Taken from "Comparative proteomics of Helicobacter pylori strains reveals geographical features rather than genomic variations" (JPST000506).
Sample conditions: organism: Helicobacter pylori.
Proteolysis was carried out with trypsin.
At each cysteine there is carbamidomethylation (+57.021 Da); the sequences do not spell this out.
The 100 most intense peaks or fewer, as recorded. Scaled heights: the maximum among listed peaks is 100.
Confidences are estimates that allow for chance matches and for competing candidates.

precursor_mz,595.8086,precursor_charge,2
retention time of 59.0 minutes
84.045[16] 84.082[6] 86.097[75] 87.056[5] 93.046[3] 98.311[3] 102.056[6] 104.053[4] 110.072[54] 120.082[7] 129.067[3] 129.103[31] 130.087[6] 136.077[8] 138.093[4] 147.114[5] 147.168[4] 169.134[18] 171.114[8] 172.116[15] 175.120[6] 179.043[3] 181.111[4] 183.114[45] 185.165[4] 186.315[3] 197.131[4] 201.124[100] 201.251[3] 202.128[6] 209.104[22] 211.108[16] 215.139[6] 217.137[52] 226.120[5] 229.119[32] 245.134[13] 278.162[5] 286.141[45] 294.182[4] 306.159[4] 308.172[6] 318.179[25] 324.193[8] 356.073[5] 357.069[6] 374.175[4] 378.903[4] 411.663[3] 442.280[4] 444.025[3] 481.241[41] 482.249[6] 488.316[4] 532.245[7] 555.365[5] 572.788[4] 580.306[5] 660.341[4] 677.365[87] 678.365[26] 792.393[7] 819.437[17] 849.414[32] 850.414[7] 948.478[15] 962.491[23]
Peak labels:
147.114: y1 +K
318.179: y3 +GN
481.241: y4 +Y
580.306: y5 +V
677.365: y6 +P
792.393: y7 +D
849.414: y8 +G
962.491: y9 +L
229.119: b2 +EV
129.103: y1-H2O
130.087: y1-NH3
660.341: y6-NH3
211.108: b2-H2O
324.193: b3-H2O
102.056: a1
201.124: a2
169.134: internal PV-CO
171.114: internal LG
197.131: internal PV
286.141: internal LGD
84.045: imm(E-H2O)
84.082: imm(K-NH3)
86.097: imm(L/I)
87.056: imm(N)
136.077: imm(Y)
202.128: a2 isotope
678.365: y6 isotope
850.414: y8 isotope
Match: EVLGDPVYGNK (confidence 99%)
Precursor mass error: +4.0 ppm | Taxon: Helicobacter pylori | Neutral mass: 1189.603 Da | Order not fixed by the main ion series: E1-V2, G9-N10